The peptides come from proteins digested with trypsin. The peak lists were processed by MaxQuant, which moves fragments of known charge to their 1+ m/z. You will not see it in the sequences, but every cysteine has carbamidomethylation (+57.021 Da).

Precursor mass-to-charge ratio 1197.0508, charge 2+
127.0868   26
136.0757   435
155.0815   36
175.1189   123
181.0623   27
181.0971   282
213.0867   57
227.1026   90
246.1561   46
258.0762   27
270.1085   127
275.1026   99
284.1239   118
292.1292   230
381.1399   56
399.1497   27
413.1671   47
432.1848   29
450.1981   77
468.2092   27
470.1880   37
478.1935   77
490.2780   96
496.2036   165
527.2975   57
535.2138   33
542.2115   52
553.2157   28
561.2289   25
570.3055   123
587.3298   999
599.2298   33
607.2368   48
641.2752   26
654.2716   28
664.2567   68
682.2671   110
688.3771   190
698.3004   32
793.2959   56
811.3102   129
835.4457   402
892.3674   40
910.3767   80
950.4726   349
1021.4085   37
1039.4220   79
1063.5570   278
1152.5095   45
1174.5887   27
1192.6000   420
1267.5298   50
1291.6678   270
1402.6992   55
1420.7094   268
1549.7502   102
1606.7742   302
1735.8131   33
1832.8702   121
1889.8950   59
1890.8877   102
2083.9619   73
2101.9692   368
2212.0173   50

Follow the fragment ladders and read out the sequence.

The precursor sits at m/z 1197.0508 with charge 2+, so the neutral mass is 2392.087 Da.

y ions: C-terminus first, starting mass water plus a proton (19.018):
y1 175.1189: +156.1011 = R
y2 246.1561: +71.0372 = A
y4 490.2780: +244.1219 = a gap (could be F + P, or L/I + M, in either order)
y5 587.3298: +97.0518 = P
y6 688.3771: +101.0473 = T
y7 835.4457: +147.0686 = F
y8 950.4726: +115.0269 = D
y9 1063.5570: +113.0844 = L/I
y10 1192.6000: +129.0430 = E
y11 1291.6678: +99.0678 = V
y12 1420.7094: +129.0416 = E
y13 1549.7502: +129.0408 = E
y14 1606.7742: +57.0240 = G
y15 1735.8131: +129.0389 = E
y16 1832.8702: +97.0571 = P
y17 1889.8950: +57.0248 = G
y19 2101.9692: +212.0742 = a gap (could be D + P, in either order)
Going from the last y ion to the whole peptide (MH+): 291.13 = a gap (could be Q + Y, in either order)

The b series is read from the N-terminus and starts from a proton (1.007):
b2 292.1292: +291.1219 = a gap (could be Q + Y, in either order)
b 561.2289: +269.0997 = residues left unassigned

Result: [291.1219 Da][212.0742 Da]GPEGEEVELDFTP[244.1219 Da]AR, incomplete where a mass is shown. I and L are not distinguished.

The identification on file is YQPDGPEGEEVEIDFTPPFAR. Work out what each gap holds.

291.1219 Da is YQ, whose residues add up to 291.122.
212.0742 Da is PD, whose residues add up to 212.080.
244.1219 Da is PF, whose residues add up to 244.121.
Calculated mass 2392.086 Da; observed 2392.087 Da.

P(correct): 99%
Peaks accounted for: 175.1189 [y1], 246.1561 [y2], 490.2780 [y4], 587.3298 [y5], 688.3771 [y6], 835.4457 [y7], 950.4726 [y8], 1063.5570 [y9], 1192.6000 [y10], 1291.6678 [y11], 1420.7094 [y12], 1549.7502 [y13], 1606.7742 [y14], 1735.8131 [y15], 1832.8702 [y16], 1889.8950 [y17], 2101.9692 [y19], 292.1292 [b2], 561.2289 [b5], 570.3055 [y5-NH3], 1174.5887 [y10-H2O], 1402.6992 [y12-H2O], 2083.9619 [y19-H2O], 2212.0173 [y20-H2O], 275.1026 [b2-NH3], 127.0868 [int(GP-CO)], 155.0815 [int(GP)], 213.0867 [int(PD)], 227.1026 [int(PE)], 270.1085 [int(PDG)], 284.1239 [int(GPE)], 399.1497 [int(DGPE)], 413.1671 [int(PEGE)], 496.2036 [int(PDGPE)], 542.2115 [int(PEGEE)], 641.2752 [int(PEGEEV)], 136.0757 [immonium Y], 1890.8877 [y17 13C]